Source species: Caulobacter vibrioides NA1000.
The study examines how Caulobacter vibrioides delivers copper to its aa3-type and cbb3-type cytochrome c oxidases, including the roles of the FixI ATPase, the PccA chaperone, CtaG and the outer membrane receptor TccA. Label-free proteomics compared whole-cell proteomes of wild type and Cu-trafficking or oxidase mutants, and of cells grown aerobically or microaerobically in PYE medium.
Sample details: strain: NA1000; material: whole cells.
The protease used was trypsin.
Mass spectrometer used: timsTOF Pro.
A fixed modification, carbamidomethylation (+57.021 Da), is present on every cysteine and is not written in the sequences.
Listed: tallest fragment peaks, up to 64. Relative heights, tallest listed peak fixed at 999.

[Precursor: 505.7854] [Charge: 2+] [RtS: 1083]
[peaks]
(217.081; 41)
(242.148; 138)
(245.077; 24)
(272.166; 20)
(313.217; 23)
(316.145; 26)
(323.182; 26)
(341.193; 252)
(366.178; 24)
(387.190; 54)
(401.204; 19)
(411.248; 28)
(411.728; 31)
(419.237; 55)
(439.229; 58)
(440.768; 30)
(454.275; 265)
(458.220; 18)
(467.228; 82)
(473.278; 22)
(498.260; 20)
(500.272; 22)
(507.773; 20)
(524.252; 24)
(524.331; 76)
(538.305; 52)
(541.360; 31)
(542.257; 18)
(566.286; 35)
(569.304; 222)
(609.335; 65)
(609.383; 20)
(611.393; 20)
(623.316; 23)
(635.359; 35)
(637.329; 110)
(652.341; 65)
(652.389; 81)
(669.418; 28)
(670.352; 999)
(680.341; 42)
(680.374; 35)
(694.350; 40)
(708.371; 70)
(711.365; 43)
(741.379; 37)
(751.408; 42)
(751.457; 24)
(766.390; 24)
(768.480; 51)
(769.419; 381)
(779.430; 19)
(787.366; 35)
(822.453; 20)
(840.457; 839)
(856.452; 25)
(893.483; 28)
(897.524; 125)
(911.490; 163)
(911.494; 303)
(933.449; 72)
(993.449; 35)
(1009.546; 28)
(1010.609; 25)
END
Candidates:
#1 VAAVTDLHGK (0.99)
Mods: none | Formula: C44H75N13O14 | Monoisotopic mass: 1009.5556 Da | Intensity explained: 67% | Bond coverage: 7 of 9 | Protein: TonB-dependent receptor (CCNA_00028, A0A0H3C5S7) | Residues: 373-382 | Organism: Caulobacter vibrioides | Specificity: one end was not made by the enzyme | Order not fixed by the main ion series: H8-K10
Assigned peaks:
217.081,internal TD
242.148,b3
323.182,y3-18
341.193,y3
366.178,internal DLH
387.190,internal AVTD
411.728,y8-18^2
454.275,y4
467.228,internal TDLH
569.304,y5
652.341,y6-18
670.352,y6
751.408,y7-18
769.419,y7
822.453,y8-18
840.457,y8
893.483,y9-18
911.494,y9